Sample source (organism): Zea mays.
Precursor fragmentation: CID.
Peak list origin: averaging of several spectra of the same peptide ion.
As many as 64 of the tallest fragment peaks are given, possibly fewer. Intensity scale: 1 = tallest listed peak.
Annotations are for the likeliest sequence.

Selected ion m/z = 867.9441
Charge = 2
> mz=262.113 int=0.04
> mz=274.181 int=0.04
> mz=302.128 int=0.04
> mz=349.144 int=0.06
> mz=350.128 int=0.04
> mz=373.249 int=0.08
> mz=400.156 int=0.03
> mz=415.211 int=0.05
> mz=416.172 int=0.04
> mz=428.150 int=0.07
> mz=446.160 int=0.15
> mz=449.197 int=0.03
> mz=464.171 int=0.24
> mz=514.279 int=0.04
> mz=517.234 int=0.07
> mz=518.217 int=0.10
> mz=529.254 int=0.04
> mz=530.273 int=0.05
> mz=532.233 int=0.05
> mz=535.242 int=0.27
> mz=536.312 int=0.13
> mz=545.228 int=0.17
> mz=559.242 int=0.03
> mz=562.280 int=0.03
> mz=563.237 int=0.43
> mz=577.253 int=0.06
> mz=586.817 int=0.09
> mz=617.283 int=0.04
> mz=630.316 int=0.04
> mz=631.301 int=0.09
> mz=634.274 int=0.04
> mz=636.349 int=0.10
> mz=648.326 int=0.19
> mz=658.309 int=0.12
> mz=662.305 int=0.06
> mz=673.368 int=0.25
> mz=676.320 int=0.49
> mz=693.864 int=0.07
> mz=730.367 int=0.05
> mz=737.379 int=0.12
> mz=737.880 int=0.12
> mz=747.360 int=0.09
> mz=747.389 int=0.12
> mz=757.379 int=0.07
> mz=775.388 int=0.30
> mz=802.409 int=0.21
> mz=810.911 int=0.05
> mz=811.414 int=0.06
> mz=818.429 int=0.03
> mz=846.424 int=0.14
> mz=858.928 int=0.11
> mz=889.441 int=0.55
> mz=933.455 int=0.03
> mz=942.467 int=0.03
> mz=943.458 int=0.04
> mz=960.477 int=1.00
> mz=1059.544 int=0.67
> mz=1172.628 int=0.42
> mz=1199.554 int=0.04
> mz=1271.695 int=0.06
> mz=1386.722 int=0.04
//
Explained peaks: 274.181 -> y2 | 373.249 -> y3 | 536.312 -> y4 | 673.368 -> y5 | 802.409 -> y6 | 889.441 -> y7 | 960.477 -> y8 | 1059.544 -> y9 | 530.273 -> y9++ | 1172.628 -> y10 | 586.817 -> y10++ | 1271.695 -> y11 | 636.349 -> y11++ | 1386.722 -> y12 | 693.864 -> y12++ | 737.379 -> y13++ | 810.911 -> y14++ | 262.113 -> b3 | 349.144 -> b4 | 464.171 -> b5 | 563.237 -> b6 | 676.320 -> b7 | 775.388 -> b8 | 846.424 -> b9 | 933.455 -> b10 | 1199.554 -> b12 | 942.467 -> y8-H2O | 943.458 -> y8-NH3 | 446.160 -> b5-H2O | 545.228 -> b6-H2O | 658.309 -> b7-H2O | 757.379 -> b8-H2O | 535.242 -> a6 | 648.326 -> a7 | 747.389 -> a8 | 818.429 -> a9 | 858.928 -> prec-H2O++ | 302.128 -> internal-SDV | 350.128 -> internal-FSD | 415.211 -> internal-SDVL | 449.197 -> internal-FSDV | 737.880 -> y13++ isotope | 811.414 -> y14++ isotope
Best candidate: GGFSDVLVASEHYVVR, probability 0.99
Modifications: none; Formula: C78H119N21O24; Theoretical neutral mass: 1733.8737 Da; Matched intensity: 88%; Bond coverage: 13 of 15